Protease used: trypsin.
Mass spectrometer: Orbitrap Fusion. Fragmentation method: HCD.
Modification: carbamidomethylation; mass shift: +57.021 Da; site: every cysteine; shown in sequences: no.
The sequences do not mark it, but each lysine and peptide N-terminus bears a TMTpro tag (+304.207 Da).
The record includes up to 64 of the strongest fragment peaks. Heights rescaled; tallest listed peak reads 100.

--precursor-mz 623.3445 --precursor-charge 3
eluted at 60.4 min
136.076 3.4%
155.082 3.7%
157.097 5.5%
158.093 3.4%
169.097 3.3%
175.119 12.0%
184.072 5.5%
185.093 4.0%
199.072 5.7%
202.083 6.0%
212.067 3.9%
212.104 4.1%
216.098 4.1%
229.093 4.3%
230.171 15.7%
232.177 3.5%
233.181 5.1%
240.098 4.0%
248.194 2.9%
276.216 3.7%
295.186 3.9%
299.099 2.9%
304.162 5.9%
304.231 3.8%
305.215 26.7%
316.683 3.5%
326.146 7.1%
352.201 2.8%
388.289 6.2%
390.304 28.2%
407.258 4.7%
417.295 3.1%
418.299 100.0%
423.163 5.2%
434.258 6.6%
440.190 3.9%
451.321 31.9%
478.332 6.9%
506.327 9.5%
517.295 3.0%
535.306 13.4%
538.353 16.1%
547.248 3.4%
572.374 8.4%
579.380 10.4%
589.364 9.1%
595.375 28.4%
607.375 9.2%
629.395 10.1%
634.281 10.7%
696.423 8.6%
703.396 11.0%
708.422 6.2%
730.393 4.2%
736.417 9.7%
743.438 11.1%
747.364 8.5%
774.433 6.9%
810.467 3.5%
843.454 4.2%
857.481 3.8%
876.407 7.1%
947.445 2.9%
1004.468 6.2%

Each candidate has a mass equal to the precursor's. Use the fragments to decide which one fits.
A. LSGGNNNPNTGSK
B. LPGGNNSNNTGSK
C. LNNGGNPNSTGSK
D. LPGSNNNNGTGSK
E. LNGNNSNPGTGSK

LPGGNNSNNTGSK, listed as B.

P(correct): 99%
Annotation: internal PG 155.08, internal NS-H2O 184.07, internal NS 202.08, internal PGG 212.10, internal NT 216.10, internal NN 229.09, tag ion 305.22, internal PGGN 326.15, a1 390.30, b1 418.30, internal PGGNN 440.19, y1 451.32, y2 538.35, b3 572.37, y3 595.38, b4 629.40, y4 696.42, b5 743.44, y5 810.47, b6 857.48